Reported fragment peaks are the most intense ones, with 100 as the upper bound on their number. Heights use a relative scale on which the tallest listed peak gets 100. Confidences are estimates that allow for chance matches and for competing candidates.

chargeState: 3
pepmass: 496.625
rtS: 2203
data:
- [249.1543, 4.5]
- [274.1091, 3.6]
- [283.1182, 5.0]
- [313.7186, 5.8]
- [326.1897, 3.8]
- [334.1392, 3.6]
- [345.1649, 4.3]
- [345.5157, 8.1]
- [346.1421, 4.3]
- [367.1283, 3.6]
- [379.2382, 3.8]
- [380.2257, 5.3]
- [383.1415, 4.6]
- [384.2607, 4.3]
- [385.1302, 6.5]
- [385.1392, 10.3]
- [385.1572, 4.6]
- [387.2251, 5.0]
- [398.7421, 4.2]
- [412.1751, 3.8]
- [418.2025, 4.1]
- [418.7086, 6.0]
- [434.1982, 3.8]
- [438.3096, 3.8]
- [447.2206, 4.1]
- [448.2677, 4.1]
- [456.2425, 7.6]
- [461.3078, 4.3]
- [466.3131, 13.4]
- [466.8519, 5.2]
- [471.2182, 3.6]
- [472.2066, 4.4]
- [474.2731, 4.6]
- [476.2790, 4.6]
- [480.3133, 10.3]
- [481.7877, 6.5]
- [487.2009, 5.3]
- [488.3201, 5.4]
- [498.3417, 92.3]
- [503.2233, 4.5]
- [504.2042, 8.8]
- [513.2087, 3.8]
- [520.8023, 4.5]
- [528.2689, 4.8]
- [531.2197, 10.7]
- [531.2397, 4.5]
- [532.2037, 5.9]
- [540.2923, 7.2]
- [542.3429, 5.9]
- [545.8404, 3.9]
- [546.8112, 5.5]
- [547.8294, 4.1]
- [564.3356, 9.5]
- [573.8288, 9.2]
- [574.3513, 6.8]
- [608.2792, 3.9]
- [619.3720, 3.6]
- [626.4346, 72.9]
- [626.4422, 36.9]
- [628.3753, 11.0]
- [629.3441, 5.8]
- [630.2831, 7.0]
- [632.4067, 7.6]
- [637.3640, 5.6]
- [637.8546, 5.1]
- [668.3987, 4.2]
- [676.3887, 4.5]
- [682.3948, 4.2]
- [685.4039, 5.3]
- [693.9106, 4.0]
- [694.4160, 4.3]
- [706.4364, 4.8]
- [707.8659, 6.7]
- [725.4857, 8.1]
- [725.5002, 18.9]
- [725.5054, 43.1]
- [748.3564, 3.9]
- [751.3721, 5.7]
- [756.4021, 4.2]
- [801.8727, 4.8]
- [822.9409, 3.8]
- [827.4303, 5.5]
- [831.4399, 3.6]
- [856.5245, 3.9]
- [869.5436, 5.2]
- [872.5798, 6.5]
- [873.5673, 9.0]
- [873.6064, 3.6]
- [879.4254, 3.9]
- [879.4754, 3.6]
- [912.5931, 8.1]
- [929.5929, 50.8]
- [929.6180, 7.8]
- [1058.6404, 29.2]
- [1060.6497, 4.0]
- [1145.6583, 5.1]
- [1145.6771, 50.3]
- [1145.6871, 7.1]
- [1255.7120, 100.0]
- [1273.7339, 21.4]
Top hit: TLQSEGFVKPILR (firm)
Mods: none
Elemental formula: C68H114N18O19
Monoisotopic mass: 1486.8508 Da
Bonds covered: 9 of 12
Measured neutral mass: 1486.853 Da
Order taken from the database: P10-R13
Peak annotations: 313.7186 -> y5++, 334.1392 -> EGF internal, 384.2607 -> y3-NH3, 438.3096 -> VKPI internal, 498.3417 -> y4, 564.3356 -> y10-H2O++, 626.4346 -> y5, 637.3640 -> y11++, 685.4039 -> y12-NH3++, 693.9106 -> y12++, 694.4160 -> y12++ 13C, 725.5054 -> y6, 872.5798 -> y7, 929.5929 -> y8, 1058.6404 -> y9, 1145.6583 -> y10, 1255.7120 -> y11-H2O, 1273.7339 -> y11

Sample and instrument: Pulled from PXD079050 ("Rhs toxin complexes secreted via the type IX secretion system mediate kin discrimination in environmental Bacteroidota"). The sample is from Chryseobacterium nematophagum. The sample: material: culture supernatant (secreted proteins); time: overnight culture; extract: TCA precipitation. The proteins underwent trypsin digestion. Acquired on timsTOF HT.